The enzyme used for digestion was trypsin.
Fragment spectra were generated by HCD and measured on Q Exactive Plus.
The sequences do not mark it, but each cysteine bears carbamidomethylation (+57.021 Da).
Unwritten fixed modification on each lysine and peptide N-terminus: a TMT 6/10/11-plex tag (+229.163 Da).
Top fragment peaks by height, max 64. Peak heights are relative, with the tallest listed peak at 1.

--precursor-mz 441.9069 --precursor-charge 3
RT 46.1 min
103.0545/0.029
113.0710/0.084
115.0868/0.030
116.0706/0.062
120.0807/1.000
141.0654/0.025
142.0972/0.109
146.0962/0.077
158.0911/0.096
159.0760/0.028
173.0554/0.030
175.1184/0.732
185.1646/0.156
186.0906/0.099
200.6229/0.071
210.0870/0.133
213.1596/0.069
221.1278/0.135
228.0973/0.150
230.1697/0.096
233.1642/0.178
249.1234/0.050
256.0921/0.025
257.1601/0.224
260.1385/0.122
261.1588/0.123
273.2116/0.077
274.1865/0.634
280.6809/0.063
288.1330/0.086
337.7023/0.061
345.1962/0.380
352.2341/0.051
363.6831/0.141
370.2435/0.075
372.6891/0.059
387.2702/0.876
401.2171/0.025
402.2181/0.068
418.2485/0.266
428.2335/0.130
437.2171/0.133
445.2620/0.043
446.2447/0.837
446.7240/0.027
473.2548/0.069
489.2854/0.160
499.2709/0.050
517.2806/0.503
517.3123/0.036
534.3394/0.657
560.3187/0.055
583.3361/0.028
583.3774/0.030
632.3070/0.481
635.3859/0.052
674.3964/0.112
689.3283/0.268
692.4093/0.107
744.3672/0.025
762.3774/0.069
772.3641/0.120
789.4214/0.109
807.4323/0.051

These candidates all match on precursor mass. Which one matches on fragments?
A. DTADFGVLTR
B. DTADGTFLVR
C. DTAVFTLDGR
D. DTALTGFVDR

B

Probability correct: 99%
Fragment ions:
- immonium F, 120.0807
- y(3), 387.2702
- b(2), 446.2447
- y(1), 175.1184
- y(4), 534.3394
- y(2), 274.1865
- b(3), 517.2806
- b(4), 632.3070
- b(1), 345.1962
- b(5), 689.3283
- a(2), 418.2485
- y(2)-NH3, 257.1601
- internal FL-CO, 233.1642
- a(3), 489.2854
- internal LV-CO, 185.1646
- internal TF-CO, 221.1278
- b(2)-H2O, 428.2335
- internal FL, 261.1588
- b(6)-H2O, 772.3641
- y(6)-H2O, 674.3964
- y(7)-H2O, 789.4214
- y(6), 692.4093
- y(1)-NH3, 158.0911
- tag ion, 230.1697
- y(3)-NH3, 370.2435
- internal LV, 213.1596
- y(6)-H2O^2+, 337.7023
- y(5), 635.3859
- y(7), 807.4323
- internal TF, 249.1234
- b(3)-H2O, 499.2709
- y(4)-NH3, 517.3123
- internal DG, 173.0554
- internal GT, 159.0760
- internal GT-H2O, 141.0654